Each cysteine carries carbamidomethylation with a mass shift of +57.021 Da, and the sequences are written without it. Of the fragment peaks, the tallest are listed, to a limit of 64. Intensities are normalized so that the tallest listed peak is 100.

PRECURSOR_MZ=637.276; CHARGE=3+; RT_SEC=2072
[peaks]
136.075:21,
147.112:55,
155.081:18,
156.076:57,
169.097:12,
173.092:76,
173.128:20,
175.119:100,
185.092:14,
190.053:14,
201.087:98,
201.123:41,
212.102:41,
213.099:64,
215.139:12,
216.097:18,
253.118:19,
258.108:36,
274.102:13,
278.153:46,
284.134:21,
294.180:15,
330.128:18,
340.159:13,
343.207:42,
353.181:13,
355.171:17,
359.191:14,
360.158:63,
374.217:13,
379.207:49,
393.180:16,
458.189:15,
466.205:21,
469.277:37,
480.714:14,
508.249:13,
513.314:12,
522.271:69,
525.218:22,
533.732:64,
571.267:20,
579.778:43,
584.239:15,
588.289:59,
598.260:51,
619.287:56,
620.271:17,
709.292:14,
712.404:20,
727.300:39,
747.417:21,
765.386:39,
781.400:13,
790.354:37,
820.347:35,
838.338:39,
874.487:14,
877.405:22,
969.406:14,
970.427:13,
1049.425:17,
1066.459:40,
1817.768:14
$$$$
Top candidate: AEEAGIGDTPNQEDQAAGH
Est. probability: 99%
Mods: none
Monoisotopic mass: 1908.8086 Da
Share of listed intensity explained: 39%
Bond coverage: 12 of 18
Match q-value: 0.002
Specificity: one end was not made by the enzyme
Ion assignments: y1 = 156.076 | a2 = 173.092 | b2 = 201.087 | y2 = 213.099 | internal-EAG = 258.108 | internal-GDT = 274.102 | y3 = 284.134 | b3 = 330.128 | internal-PNQ = 340.159 | y4 = 355.171 | b5 = 458.189 | y5-NH3 = 466.205 | y10-NH3++ = 525.218 | y10++ = 533.732 | b6 = 571.267 | y6 = 598.260 | y7-H2O = 709.292 | y7 = 727.300 | y8-NH3 = 838.338 | y9 = 969.406 | y10-NH3 = 1049.425 | y10 = 1066.459

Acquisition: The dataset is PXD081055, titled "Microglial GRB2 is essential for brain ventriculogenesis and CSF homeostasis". The sample is from Mus musculus. Sample conditions: material: whole brain; genotype: microglia-specific Grb2 knockout (Cx3cr1-Cre Grb2 fl/fl); health: hydrocephalus. The protein sample was treated with trypsin for digestion. Measured on Q Exactive Plus (HCD).